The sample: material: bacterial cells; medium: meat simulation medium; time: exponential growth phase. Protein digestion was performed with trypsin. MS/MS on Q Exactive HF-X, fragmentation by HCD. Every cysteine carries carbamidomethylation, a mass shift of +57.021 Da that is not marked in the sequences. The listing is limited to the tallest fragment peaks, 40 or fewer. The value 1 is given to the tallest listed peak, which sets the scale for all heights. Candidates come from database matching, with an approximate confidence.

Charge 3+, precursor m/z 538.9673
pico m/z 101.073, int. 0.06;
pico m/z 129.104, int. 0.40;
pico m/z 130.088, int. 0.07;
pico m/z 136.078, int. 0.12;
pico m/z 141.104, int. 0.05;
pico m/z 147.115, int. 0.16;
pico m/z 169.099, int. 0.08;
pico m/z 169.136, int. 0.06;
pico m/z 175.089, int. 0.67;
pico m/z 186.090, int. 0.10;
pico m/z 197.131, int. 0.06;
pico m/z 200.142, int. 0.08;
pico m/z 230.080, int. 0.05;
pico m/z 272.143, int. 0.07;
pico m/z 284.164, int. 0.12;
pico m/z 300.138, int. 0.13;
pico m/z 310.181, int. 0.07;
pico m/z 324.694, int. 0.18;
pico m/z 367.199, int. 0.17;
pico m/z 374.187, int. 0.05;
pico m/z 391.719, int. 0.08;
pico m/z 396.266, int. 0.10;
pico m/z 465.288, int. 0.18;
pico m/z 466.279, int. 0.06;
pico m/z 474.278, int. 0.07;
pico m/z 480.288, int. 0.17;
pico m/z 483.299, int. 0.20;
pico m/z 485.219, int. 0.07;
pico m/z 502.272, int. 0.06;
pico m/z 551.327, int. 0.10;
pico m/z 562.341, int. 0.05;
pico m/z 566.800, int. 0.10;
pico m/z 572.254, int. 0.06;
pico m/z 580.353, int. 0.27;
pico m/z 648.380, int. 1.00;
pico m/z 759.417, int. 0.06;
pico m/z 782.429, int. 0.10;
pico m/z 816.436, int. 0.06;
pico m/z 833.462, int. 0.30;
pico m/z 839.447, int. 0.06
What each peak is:
  101.073 immonium Q
  129.104 y1-H2O
  130.088 y1-NH3
  136.078 immonium Y
  141.104 internal-AP-CO
  147.115 y1
  169.099 internal-AP
  169.136 internal-PV-CO
  186.090 internal-GQ
  197.131 internal-PV
  200.142 b2
  272.143 internal-PW(+15.99)-CO
  284.164 internal-PVS
  300.138 internal-PW(+15.99)
  310.181 y2
  324.694 y6++
  367.199 y3
  391.719 b7++
  396.266 b4
  465.288 b5-H2O
  480.288 y4
  483.299 b5
  485.219 internal-PW(+15.99)GQ
  502.272 internal-PALGY
  551.327 y5
  562.341 b6-H2O
  566.800 y10++
  580.353 b6
  648.380 y6
  759.417 y7-NH3
  782.429 b7
  816.436 y8-NH3
  833.462 y8
  839.447 b8
Likeliest peptide: KAPVSPW(+15.99)GQPALGYK (prob. 90%)
Molecular formula: C76H115N19O20
Calculated mass: 1613.8566 Da
Mass error: +14.5 ppm
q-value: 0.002
Order taken from the database: K1-A2, P3-V4